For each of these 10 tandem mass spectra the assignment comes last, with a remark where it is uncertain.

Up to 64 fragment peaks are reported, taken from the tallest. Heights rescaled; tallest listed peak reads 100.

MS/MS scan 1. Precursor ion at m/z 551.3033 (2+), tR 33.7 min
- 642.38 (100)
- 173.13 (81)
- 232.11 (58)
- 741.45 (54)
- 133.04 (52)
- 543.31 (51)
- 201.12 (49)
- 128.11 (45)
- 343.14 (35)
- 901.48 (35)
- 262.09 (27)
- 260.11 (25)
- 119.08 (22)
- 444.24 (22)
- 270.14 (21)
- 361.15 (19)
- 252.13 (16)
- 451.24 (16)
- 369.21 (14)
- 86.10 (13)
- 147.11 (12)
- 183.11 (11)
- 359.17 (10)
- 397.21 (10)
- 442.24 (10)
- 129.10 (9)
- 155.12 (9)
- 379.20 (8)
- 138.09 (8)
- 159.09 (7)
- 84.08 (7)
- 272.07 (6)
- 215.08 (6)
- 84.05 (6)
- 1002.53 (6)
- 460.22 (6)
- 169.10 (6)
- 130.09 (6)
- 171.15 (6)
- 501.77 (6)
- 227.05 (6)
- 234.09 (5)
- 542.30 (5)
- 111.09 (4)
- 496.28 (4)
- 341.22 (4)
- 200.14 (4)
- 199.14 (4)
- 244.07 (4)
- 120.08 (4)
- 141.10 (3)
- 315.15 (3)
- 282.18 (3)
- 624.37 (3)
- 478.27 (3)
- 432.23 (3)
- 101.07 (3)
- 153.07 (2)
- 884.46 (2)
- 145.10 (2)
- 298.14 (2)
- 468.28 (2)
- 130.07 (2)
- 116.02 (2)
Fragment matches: K-NH3 immonium = 84.08, L/I immonium = 86.10, y1-H2O = 129.10, y1-NH3 = 130.09, C(cam) immonium = 133.04, y1 = 147.11, int VV-CO = 171.15, a2 = 173.13, b2-H2O = 183.11, int VV = 199.14, b2 = 201.12, int C(+57.02)V-CO = 232.11, int TC(+57.02)-CO = 234.09, int TC(+57.02)-H2O = 244.07, int C(+57.02)V = 260.11, int TC(+57.02) = 262.09, int D(-18.01)IS = 298.14, b3-H2O = 343.14, int C(+57.02)VV = 359.17, b3 = 361.15, int VD(-18.01)IS = 397.21, a4 = 432.23, y8-H2O^2+ = 442.24, y4 = 444.24, y8^2+ = 451.24, b4 = 460.22, y9^2+ = 501.77, prec-H2O^2+ = 542.30, y5 = 543.31, y6-H2O = 624.37, y6 = 642.38, y7 = 741.45, y8-NH3 = 884.46, y8 = 901.48, y9 = 1002.53
Peptide candidates: {"VTC(+57.02)VVVD(-18.01)ISK": 0.80, "VTC(+57.02)VVVDIS(-18.01)K": 0.10}
The site of the modification is ambiguous.

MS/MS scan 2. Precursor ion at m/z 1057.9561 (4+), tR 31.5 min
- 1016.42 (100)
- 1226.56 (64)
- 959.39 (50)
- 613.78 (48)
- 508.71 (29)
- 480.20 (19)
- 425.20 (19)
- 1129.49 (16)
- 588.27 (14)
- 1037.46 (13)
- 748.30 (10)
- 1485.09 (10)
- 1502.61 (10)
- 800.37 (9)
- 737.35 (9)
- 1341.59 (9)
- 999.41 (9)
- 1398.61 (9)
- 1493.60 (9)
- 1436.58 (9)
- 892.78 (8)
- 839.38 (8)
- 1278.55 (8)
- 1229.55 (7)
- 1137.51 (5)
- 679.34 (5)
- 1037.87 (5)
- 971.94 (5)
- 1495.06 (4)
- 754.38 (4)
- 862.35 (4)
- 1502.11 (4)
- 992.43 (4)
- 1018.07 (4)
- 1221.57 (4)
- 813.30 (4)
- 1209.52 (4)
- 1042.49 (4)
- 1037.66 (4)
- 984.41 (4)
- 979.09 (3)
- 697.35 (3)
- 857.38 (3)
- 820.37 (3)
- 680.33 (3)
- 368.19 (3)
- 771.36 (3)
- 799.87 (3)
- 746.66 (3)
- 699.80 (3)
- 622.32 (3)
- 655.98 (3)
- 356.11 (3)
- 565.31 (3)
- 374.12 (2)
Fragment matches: int DEE-H2O = 356.11, int PVNG = 368.19, int DEE = 374.12, y3 = 425.20, y7^2+ = 480.20, y8^2+ = 508.71, y4 = 588.27, y10^2+ = 613.78, b5-H2O = 622.32, b6-NH3 = 737.35, y5 = 748.30, b6 = 754.38, b15^2+ = 799.87, b16^2+ = 857.38, y6 = 862.35, y7 = 959.39, b18^2+ = 971.94, y8 = 1016.42, b9-H2O = 1037.46, y9 = 1129.49, y10-NH3 = 1209.52, y10 = 1226.56, y11 = 1341.59, b28-NH3^2+ = 1493.60, b28^2+ = 1502.11, b28^2+ iso1 = 1502.61
Peptide candidates: {"QEK(+58.01)PVNGEDKGDSGVDTQNSEGNADEEDPLGPNC(+57.02)YYDK": 0.25, "QEKPVNGEDK(+58.01)GDSGVDTQNSEGNADEEDPLGPNC(+57.02)YYDK": 0.05, "anything else": 0.70}
The site of the modification is ambiguous.

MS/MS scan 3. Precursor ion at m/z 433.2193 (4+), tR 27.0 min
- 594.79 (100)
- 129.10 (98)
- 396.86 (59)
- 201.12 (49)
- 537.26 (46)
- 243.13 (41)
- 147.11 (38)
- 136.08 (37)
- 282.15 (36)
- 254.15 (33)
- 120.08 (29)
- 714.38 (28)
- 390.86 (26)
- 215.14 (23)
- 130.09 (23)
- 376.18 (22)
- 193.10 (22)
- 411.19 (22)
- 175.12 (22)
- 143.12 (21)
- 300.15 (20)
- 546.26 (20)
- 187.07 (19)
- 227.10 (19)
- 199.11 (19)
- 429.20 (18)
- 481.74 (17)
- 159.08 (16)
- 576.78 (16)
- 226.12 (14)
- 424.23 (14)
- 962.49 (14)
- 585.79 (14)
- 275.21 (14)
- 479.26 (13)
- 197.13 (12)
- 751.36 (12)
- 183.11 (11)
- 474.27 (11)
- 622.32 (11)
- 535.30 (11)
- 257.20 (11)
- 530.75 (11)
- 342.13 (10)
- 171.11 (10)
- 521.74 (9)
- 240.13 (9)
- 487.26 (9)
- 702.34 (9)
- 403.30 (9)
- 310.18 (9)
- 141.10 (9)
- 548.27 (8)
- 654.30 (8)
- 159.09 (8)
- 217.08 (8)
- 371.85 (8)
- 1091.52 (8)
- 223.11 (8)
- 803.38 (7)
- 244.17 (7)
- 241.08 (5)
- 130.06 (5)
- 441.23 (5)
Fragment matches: y1-H2O = 129.10, y1-NH3 = 130.09, y1 = 147.11, a2 = 159.08, b2 = 187.07, y2-H2O = 257.20, y2 = 275.21, b3-H2O = 282.15, b3 = 300.15, int PED = 342.13, y9^3+ = 396.86, y3 = 403.30, b4-H2O = 411.19, y6^2+ = 424.23, b4 = 429.20, y7^2+ = 481.74, y8-H2O^2+ = 537.26, y8^2+ = 546.26, y9-H2O^2+ = 585.79, y9^2+ = 594.79, y7 = 962.49, y8 = 1091.52
Peptide candidates: {"EGLELPEDE(+57.02)EEKKK": 0.25, "EGLELPEDEE(+57.02)EKKK": 0.25, "EGLELPEDEEE(+57.02)KKK": 0.25, "anything else": 0.25}
The site of the modification is ambiguous.

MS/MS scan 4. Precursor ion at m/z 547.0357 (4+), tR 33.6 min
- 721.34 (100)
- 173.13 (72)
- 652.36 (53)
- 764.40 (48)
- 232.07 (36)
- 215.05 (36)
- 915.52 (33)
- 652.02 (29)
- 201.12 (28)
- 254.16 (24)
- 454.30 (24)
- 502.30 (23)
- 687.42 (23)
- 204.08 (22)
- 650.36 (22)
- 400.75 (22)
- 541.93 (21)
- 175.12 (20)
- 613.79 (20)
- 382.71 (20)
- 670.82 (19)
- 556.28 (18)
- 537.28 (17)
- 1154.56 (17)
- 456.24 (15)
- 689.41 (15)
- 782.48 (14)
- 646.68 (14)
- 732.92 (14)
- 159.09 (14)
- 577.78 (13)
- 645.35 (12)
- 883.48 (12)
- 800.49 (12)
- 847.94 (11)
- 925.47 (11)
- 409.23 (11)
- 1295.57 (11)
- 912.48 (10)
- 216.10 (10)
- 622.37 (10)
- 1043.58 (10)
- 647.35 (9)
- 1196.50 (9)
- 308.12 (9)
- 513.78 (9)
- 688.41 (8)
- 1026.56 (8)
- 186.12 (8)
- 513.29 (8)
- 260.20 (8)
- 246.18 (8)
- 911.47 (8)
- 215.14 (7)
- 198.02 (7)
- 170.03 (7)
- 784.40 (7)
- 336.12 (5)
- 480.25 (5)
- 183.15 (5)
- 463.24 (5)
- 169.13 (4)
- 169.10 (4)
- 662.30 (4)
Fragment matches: a2 = 204.08, b2 = 232.07, y2 = 260.20, y6^2+ = 400.75, int PRPE = 480.25, y4 = 502.30, y8-H2O^2+ = 513.29, y8-NH3^2+ = 513.78, int PRPEG = 537.28, int PRPEGL = 650.36, y16^3+ = 652.02, y16^3+ iso1 = 652.36, y5 = 687.42, y6 = 800.49, y7 = 915.52, y8-NH3 = 1026.56, y8 = 1043.58
Peptide candidates: {"AC(+57.02)PRPEGLNFQDLK(+57.02)NQLK": 0.40, "anything else": 0.60}

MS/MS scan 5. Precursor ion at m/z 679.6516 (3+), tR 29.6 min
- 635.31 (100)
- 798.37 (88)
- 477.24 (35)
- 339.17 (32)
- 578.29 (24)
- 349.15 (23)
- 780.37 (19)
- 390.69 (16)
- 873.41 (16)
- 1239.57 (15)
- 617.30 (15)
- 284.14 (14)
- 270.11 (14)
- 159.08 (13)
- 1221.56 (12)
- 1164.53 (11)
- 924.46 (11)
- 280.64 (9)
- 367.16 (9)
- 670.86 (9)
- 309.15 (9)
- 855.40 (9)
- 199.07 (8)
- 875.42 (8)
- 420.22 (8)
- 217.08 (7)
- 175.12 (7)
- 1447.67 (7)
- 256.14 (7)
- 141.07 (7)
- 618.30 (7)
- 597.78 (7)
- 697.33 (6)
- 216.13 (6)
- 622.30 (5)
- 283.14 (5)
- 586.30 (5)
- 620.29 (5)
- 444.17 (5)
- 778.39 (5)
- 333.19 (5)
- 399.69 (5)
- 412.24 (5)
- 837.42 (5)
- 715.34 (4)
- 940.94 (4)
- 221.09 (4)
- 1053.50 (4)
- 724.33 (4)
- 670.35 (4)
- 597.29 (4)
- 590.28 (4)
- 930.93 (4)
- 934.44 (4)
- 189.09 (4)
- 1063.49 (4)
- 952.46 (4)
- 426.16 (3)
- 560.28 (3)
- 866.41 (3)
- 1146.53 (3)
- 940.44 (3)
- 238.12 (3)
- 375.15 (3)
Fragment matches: none made
Peptide candidates: unknown

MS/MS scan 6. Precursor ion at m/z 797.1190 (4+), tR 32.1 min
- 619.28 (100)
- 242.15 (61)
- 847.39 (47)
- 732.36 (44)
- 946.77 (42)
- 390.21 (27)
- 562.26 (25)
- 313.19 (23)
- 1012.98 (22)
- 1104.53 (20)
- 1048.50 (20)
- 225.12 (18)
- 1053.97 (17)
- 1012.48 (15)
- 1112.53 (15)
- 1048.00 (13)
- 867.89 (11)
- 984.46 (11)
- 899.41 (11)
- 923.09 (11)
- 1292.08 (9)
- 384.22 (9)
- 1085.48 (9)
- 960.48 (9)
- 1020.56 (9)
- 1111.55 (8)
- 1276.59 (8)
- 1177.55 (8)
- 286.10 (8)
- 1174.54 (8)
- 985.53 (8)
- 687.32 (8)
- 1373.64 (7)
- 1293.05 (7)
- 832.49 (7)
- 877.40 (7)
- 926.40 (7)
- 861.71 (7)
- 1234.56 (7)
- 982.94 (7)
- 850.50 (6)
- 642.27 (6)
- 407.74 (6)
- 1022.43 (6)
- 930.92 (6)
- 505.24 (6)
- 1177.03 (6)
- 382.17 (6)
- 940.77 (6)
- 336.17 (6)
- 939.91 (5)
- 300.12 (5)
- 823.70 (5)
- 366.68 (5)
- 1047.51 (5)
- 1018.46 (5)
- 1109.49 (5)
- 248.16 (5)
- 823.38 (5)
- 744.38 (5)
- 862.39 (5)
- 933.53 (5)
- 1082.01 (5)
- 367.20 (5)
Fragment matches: none made
Peptide candidates: no confident match

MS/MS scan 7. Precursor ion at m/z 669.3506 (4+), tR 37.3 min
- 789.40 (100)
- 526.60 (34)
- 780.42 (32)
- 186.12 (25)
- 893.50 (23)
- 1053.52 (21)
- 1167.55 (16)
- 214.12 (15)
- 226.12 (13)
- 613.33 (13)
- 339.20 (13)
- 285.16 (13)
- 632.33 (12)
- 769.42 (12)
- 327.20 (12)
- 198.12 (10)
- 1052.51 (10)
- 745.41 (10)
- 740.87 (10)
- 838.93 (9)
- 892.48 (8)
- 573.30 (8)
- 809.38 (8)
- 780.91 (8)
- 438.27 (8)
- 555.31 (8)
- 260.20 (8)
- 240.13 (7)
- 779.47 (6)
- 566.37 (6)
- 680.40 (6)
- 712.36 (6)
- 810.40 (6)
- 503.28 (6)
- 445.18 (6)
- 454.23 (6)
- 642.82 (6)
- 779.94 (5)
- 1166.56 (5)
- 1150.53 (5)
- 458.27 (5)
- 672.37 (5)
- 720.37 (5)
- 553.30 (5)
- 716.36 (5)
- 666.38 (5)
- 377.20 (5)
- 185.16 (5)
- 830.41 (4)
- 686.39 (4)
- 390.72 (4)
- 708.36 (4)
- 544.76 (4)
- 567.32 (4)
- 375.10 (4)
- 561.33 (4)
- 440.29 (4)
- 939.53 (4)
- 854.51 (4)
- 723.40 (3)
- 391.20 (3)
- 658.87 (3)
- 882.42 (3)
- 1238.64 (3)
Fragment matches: a2 = 186.12, b2 = 214.12, b3 = 327.20, int PQL = 339.20, y3 = 377.20, int PQLV = 438.27, b4 = 440.29, int LDPQ = 454.23, b5 = 555.31, y5 = 561.33, y19^3+ = 632.33, y7 = 769.42, b7 = 780.42, b8 = 893.50, y9 = 939.53
Peptide candidates: {"NVLLDPQLVPGGGASE(+57.02)MAVAHALTEK": 0.25, "NVLLDPQLVPGGGASEM(+57.02)AVAHALTEK": 0.10, "anything else": 0.65}
The site of the modification is ambiguous.

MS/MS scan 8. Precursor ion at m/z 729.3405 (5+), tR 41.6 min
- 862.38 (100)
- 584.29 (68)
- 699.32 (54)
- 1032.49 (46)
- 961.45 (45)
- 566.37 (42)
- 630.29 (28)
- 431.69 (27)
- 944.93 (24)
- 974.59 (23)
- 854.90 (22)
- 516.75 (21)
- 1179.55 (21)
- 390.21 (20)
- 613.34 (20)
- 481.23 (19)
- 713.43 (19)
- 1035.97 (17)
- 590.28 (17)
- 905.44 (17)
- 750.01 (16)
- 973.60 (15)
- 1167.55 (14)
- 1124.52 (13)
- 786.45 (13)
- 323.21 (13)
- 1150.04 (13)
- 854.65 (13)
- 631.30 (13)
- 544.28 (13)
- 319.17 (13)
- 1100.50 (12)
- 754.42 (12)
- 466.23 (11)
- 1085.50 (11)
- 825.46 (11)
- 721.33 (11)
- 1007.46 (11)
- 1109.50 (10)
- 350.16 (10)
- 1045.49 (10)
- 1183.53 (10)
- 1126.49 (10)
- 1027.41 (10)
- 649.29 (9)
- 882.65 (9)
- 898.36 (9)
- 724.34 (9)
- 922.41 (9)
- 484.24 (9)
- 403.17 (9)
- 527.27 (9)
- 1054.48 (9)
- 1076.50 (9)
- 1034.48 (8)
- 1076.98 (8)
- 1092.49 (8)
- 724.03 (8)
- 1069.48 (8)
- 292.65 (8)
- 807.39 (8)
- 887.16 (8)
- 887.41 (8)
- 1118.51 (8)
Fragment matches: y6^2+ = 292.65, y3 = 319.17, y7^2+ = 350.16, y4 = 390.21, b3 = 403.17, y8^2+ = 431.69, y9^2+ = 481.23, y10^2+ = 516.75, y5 = 527.27, y6 = 584.29, y11^2+ = 590.28, y7 = 699.32, y20^3+ = 750.01, y8 = 862.38, y16^2+ = 922.41, y9 = 961.45, y18^2+ = 1007.46, b9 = 1027.41, y10 = 1032.49, y20^2+ = 1124.52, b10 = 1126.49, b21-H2O^2+ = 1150.04, y32^3+ = 1167.55, y11 = 1179.55
Peptide candidates: {"(+43.01)-VEMEDAHTAVVGIPHGLEDWSFFAVYDGHAGSR": 0.85, "anything else": 0.15}
Modified residues: carbamylation on the N-terminus; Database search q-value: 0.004; From protein: Protein phosphatase 1B (PPM1B, O75688); Residues: 34-66; Protein's organism: Homo sapiens

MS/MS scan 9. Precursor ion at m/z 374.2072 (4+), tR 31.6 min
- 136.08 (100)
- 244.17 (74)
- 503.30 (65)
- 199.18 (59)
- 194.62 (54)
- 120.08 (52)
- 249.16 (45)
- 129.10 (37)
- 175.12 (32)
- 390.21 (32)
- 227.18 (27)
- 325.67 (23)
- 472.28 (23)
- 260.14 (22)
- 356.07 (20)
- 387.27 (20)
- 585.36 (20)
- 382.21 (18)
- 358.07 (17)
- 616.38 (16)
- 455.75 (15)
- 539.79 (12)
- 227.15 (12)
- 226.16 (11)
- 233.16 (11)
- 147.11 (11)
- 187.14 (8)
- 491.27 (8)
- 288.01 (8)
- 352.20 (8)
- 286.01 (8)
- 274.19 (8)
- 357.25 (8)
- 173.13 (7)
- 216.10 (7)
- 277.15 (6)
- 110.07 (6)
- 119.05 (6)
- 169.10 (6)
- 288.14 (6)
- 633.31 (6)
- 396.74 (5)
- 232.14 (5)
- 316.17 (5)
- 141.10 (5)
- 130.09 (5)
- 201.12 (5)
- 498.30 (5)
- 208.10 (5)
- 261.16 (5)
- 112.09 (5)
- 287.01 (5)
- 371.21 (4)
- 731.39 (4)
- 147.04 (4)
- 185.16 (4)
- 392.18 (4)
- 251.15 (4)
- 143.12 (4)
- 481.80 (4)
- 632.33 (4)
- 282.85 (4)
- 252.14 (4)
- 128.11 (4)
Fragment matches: R-NH3 immonium = 112.09, F immonium = 120.08, y3^3+ = 130.09, y1 = 175.12, y3^2+ = 194.62, y4^2+ = 252.14, a2 = 260.14, b2 = 288.14, int PAF = 316.17, y5^2+ = 325.67, y3-NH3 = 371.21, y6^2+ = 382.21, y7^2+ = 455.75, y8^2+ = 491.27, y9^2+ = 539.79, y5-H2O = 632.33, y5-NH3 = 633.31, b6 = 731.39
Peptide candidates: {"(+43.01)-MLKPAFIFDGRR": 0.80, "anything else": 0.20}

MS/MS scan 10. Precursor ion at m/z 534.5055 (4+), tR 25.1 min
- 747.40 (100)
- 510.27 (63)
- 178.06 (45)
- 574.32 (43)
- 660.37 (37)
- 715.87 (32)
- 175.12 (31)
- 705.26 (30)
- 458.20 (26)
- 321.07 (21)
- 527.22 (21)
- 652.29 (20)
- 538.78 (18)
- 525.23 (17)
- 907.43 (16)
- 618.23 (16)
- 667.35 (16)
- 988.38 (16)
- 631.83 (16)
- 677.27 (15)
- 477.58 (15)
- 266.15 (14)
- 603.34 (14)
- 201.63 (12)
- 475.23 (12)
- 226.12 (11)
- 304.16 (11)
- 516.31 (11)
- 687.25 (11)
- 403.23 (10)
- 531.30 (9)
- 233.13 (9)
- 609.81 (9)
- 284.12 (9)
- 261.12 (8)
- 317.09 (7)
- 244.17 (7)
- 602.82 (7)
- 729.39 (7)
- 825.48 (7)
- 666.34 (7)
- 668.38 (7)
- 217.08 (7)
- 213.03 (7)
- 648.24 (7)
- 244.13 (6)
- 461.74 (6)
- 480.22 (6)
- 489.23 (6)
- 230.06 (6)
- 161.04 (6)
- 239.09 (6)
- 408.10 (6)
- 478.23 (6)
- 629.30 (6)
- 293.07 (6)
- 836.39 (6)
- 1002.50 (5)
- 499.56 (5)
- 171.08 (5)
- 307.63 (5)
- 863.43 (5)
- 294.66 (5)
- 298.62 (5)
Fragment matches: y1 = 175.12, y3^2+ = 201.63, y4^2+ = 266.15, int PAD = 284.12, b3 = 458.20, y7^2+ = 461.74, y12^3+ = 477.58, int PYID = 489.23, y8^2+ = 510.27, y4 = 531.30, y9^2+ = 574.32, b4 = 618.23, y5-NH3 = 629.30, y10^2+ = 631.83, y11^2+ = 667.35, a5 = 677.27, b5-H2O = 687.25, b5 = 705.26, y12^2+ = 715.87, b8 = 988.38, y8-NH3 = 1002.50
Peptide candidates: {"(+57.02)-REDC(+57.02)SPADKPYIDEARR": 0.30, "RE(+57.02)DC(+57.02)SPADKPYIDEARR": 0.25, "RED(+57.02)C(+57.02)SPADKPYIDEARR": 0.15, "anything else": 0.30}
The site of the modification is ambiguous.

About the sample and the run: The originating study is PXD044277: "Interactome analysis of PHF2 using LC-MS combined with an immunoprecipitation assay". The analysed material came from Homo sapiens. Recorded for this sample: strain: HepG2; material: cells; genotype: overexpression of Flag/SBP-tagged PHF2; extract: anti-Flag affinity pull-down; treatment: bait: Flag/SBP-PHF2. The protease here was trypsin. Instrument: Q Exactive, HCD.